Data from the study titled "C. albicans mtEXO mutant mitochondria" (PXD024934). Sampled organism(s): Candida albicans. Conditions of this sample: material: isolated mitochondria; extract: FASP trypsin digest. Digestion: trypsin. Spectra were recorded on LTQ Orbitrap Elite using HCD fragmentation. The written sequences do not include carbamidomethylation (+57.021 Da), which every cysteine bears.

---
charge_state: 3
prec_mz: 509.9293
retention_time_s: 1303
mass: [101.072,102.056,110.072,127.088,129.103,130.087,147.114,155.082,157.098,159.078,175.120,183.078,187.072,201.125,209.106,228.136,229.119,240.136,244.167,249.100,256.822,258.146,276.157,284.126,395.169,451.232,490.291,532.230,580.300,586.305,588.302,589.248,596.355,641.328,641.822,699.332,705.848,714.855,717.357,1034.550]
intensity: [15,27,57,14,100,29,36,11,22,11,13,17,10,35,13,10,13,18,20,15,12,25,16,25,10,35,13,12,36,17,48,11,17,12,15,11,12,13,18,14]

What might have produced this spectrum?
#1 VEQHATDKETIEK [0.99]

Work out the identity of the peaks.
129.10  y1-H2O
110.07  imm. H
147.11  y1
201.13  a2
130.09  y1-NH3
102.06  imm. E
258.15  y2-H2O
586.31  y10++
276.16  y2
101.07  imm. Q
641.82  y11-NH3++
1034.55  y9
229.12  b2
714.86  y12++
490.29  y4
705.85  y12-H2O++
641.33  y11-H2O++
395.17  int(EQH)

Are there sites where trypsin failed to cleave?
Yes: after K8 (1 in all).

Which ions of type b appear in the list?
b2.

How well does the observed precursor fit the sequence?
m/z calculated: 509.9265. Resulting error: +5.5 ppm.

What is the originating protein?
Slk19p (KER1, Q5ADT0), residues 414 to 426.